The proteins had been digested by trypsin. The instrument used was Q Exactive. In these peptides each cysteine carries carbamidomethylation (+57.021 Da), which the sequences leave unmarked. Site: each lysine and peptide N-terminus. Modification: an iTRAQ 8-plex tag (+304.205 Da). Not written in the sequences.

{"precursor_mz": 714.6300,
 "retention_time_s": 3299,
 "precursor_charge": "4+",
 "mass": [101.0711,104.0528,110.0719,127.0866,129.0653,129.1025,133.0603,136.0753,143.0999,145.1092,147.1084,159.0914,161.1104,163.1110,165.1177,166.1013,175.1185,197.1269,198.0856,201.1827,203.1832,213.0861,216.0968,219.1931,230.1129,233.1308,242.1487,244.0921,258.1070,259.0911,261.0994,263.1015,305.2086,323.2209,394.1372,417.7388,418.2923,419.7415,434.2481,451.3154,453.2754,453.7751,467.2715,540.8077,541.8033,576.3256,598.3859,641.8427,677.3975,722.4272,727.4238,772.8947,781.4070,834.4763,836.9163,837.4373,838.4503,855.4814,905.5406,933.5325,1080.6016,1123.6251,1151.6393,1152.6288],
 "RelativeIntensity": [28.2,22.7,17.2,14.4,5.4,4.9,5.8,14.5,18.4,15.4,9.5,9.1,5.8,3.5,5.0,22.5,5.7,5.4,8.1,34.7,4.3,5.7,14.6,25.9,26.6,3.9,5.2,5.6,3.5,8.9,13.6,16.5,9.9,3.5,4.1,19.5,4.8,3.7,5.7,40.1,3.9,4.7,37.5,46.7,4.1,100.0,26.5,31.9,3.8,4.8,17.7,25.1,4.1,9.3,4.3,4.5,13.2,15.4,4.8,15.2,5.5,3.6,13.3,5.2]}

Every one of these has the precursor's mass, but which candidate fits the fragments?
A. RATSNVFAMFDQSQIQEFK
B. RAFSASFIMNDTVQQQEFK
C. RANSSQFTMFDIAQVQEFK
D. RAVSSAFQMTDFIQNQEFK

A. b and y ions matched in the spectrum: 15 for A, 5 for B, 5 for C and 7 for D.

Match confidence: very high
Annotated peaks: 576.3256 [b8 2+], 540.8077 [b7 2+], 451.3154 [y1], 467.2715 [b6 2+], 641.8427 [b9 2+], 101.0711 [imm(Q)], 230.1129 [internal QE-CO], 598.3859 [y2], 772.8947 [b11 2+], 104.0528 [imm(M)], 417.7388 [b5 2+], 727.4238 [y3], 263.1015 [internal FD], 855.4814 [y4], 933.5325 [b6], 216.0968 [internal QS], 1151.6393 [b8], 838.4503 [y4-NH3], 305.2086 [cleaved tag], 834.4763 [b5], 198.0856 [internal QS-H2O], 244.0921 [internal DQ], 1080.6016 [b7], 242.1487 [internal QI], 905.5406 [a6], 836.9163 [b12 2+], 394.1372 [internal MFD], 258.1070 [internal QE]